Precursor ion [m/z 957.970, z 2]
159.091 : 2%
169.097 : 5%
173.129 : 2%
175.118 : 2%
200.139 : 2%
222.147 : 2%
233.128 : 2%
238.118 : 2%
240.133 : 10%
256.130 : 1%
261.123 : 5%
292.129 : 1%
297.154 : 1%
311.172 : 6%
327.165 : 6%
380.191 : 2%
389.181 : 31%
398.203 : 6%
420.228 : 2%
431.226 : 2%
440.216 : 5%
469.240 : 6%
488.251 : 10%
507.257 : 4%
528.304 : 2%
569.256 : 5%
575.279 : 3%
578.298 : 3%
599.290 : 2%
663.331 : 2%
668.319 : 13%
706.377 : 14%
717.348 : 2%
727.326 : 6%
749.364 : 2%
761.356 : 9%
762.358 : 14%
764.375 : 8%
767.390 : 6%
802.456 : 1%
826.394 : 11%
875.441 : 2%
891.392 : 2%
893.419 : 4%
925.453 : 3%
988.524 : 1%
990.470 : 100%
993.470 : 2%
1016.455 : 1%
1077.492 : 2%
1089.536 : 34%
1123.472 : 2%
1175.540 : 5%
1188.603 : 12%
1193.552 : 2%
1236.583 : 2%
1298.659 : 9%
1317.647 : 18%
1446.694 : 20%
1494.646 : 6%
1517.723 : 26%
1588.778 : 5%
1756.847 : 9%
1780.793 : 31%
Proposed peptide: ASPAAAEEVVPEWASC[+57.0215]LK 0.99
Calculated monoisotopic mass: 1913.9193 Da
Cleavages seen: 14 of 17
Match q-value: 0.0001
Source protein: Synaptopodin (SYNPO, Q8N3V7)
Residues: 684-701
Taxon: Homo sapiens
Neutral mass: 1913.925 Da
Order not fixed by the main ion series: A1-S2, C16-K18
Labelled peaks: 420.23 = y3+ | 507.26 = y4+ | 578.30 = y5+ | 764.38 = y6+ | 893.42 = y7+ | 990.47 = y8+ | 1089.54 = y9+ | 1188.60 = y10+ | 1317.65 = y11+ | 1446.69 = y12+ | 1517.72 = y13+ | 1588.78 = y14+ | 1756.85 = y16+ | 256.13 = b3+ | 327.17 = b4+ | 398.20 = b5+ | 469.24 = b6+ | 727.33 = b8+ | 826.39 = b9+ | 925.45 = b10+ | 238.12 = b3-H2O+ | 380.19 = b5-H2O+ | 169.10 = internal-PA | 240.13 = internal-PAA | 311.17 = internal-PAAA | 440.22 = internal-PAAAE | 569.26 = internal-PAAAEE | 159.09 = W immonium

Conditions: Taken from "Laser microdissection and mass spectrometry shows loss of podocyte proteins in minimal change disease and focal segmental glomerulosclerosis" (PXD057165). Organism: Homo sapiens. Recorded for this sample: material: kidney glomeruli (laser-microdissected, FFPE biopsy); clinical group: control (time zero kidney transplant). Enzymatic digestion was performed using trypsin. Spectra were acquired on Q Exactive.